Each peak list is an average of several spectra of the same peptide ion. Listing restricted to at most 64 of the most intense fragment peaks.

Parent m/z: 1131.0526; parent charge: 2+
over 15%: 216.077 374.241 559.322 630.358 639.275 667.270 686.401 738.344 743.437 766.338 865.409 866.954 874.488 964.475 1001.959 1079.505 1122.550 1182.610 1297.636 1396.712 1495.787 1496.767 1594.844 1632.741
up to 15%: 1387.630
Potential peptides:
1. AVEDDHVVVDGNHMLAGQNLK: 99%
Elemental formula: C95H153N29O33S | Intensity explained: 82% | Backbone bonds with an ion: 10 of 20 | Protein's organism: Escherichia coli
Annotated peaks: y3+ at 374.241; y5+ at 559.322; y6+ at 630.358; a6+ at 639.275; b6+ at 667.270; a7+ at 738.344; y7+ at 743.437; b7+ at 766.338; b8+ at 865.409; y8+ at 874.488; b9+ at 964.475; b10+ at 1079.505; p-NH3++ at 1122.550; y11+ at 1182.610; y12+ at 1297.636; b13+ at 1387.630; y13+ at 1396.712; y14+ at 1495.787; y14+ isotope at 1496.767; y15+ at 1594.844

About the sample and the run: This sample is of Escherichia coli origin. Fragmentation | HCD.